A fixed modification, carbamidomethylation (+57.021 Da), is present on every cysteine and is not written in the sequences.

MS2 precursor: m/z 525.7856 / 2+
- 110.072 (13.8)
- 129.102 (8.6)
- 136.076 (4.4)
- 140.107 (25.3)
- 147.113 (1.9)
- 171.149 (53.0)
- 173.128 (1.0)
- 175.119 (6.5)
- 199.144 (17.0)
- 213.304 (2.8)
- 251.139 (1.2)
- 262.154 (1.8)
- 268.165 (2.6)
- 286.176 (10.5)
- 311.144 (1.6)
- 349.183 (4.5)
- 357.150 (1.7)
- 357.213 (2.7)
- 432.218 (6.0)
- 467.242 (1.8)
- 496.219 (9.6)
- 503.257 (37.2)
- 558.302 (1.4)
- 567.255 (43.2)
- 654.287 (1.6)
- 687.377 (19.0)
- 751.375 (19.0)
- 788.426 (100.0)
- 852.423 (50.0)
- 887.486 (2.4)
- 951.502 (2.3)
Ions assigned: 175.119 (y1+ +R); 262.154 (y2+ +S); 349.183 (y3+ +S); 496.219 (y4+ +M(+15.99)); 567.255 (y5+ +A); 751.375 (y6+ +K(+56.03)); 852.423 (y7+ +T); 951.502 (y8+ +V); 199.144 (b2+ +VV); 432.218 (y4-CH4SO+); 503.257 (y5-CH4SO+); 687.377 (y6-CH4SO+); 788.426 (y7-CH4SO+); 467.242 (y8-H2O++); 171.149 (a2+); 268.165 (int. TK(+56.03)-H2O); 286.176 (int. TK(+56.03)); 357.213 (int. TK(+56.03)A)
Possible identities: {"VVTK(+56.03)AM(+15.99)SSR": 0.90}
PTMs: propionylation on K4 and oxidation on M6
Molecular formula: C43H79N13O15S
Monoisotopic mass: 1049.5539 Da
Error: +2.6 ppm
Neutral mass: 1049.557 Da
Order not fixed by the main ion series: none

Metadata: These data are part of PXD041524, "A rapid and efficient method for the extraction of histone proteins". In terms of species, the sample is from Saccharomyces cerevisiae. Proteins were proteolysed with trypsin. Data were collected on Q Exactive HF.